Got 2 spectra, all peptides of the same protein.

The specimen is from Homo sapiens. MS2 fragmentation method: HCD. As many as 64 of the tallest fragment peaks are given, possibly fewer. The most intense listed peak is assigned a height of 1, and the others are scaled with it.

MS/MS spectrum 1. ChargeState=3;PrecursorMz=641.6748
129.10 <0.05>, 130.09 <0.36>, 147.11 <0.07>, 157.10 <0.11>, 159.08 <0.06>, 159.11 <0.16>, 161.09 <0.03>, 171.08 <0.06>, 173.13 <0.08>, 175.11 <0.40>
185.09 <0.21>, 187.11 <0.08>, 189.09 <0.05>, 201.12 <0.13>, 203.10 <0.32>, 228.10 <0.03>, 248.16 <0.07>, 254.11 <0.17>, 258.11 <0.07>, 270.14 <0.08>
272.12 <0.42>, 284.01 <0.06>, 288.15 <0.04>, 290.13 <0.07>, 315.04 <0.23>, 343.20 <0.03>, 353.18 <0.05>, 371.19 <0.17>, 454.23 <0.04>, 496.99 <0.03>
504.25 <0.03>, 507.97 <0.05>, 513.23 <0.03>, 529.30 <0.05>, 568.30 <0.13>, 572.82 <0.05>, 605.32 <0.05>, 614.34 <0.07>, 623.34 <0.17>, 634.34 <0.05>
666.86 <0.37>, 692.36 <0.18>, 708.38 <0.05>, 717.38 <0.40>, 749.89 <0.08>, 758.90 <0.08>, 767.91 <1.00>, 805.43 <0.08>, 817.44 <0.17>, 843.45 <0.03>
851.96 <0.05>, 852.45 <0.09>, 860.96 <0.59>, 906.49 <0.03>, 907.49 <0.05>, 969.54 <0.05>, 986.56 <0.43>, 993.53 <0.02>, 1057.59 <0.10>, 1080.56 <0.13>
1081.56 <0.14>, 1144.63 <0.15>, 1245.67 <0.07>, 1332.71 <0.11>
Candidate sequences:
#1 TTSVTTSTSAPVRPTSTTK: 99%
Ion assignments: 767.91 -> y15^2; 860.96 -> y17^2; 986.56 -> y9; 272.12 -> b3-18; 717.38 -> y14^2; 175.11 -> y3^2; 666.86 -> y13^2; 130.09 -> y1-17; 203.10 -> b2; 185.09 -> b2-18; 371.19 -> b4-18; 817.44 -> y16^2; 623.34 -> y12^2; 159.11 -> int SV-28; 1144.63 -> y11; 201.12 -> int VT; 1332.71 -> y13; 852.45 -> y17-17^2; 173.13 -> int VT-28; 187.11 -> int SV; 270.14 -> int TSV-18; 758.90 -> y15-18^2; 614.34 -> y12-18^2; 290.13 -> b3; 1245.67 -> y12; 147.11 -> y1; 248.16 -> y2; 171.08 -> int TS-18; 159.08 -> int SA; 572.82 -> y11^2; 969.54 -> y9-17; 529.30 -> y10^2; 851.96 -> y17-18^2; 634.34 -> y6; 708.38 -> y14-18^2; 129.10 -> y1-18; 189.09 -> int TS; 288.15 -> int TSV; 161.09 -> int TS-28

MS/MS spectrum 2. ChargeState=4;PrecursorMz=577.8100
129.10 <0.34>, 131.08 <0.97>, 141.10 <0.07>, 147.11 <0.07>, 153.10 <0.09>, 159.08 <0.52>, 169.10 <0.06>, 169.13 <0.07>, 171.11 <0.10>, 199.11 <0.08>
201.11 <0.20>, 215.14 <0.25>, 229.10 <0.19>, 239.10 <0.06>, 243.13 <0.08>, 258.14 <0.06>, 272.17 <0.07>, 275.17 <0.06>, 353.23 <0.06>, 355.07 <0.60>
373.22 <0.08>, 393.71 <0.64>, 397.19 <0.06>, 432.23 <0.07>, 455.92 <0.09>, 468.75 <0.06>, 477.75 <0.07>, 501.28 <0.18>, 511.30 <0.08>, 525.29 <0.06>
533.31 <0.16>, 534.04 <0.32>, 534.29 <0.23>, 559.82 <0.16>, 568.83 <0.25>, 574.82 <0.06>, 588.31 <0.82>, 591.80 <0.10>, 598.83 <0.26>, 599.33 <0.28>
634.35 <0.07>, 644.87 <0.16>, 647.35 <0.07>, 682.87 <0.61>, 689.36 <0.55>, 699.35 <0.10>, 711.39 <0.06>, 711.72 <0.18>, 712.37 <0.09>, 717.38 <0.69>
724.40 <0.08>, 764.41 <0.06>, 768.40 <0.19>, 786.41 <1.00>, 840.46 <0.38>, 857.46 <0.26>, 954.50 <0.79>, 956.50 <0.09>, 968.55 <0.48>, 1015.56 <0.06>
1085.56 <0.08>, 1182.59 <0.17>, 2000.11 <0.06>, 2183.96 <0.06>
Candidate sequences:
#1 SAPVRPTSTTKPMPAPTSQTPR: 99%
Ion assignments: 786.41 -> y7; 131.08 -> a2; 588.31 -> y5; 954.50 -> y9; 717.38 -> y20^3; 393.71 -> y7^2; 689.36 -> y6; 159.08 -> b2; 201.11 -> int PM-28; 229.10 -> int PM; 768.40 -> y7-18; 501.28 -> y4; 1182.59 -> y11; 591.80 -> y11^2; 171.11 -> int PT-28; 373.22 -> y3; 199.11 -> int PT; 511.30 -> b5; 141.10 -> int AP-28; 477.75 -> y9^2; 272.17 -> y2; 353.23 -> int PVR; 169.10 -> int AP; 397.19 -> int PMPA; 468.75 -> y9-18^2

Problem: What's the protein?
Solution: Ly6/PLAUR domain-containing protein 3 (LYPD3, O95274).

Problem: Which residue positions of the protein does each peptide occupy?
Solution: TTSVTTSTSAPVRPTSTTK (252-270), SAPVRPTSTTKPMPAPTSQTPR (260-281).

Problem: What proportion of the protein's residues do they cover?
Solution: They cover 30 of 346 residues (9%).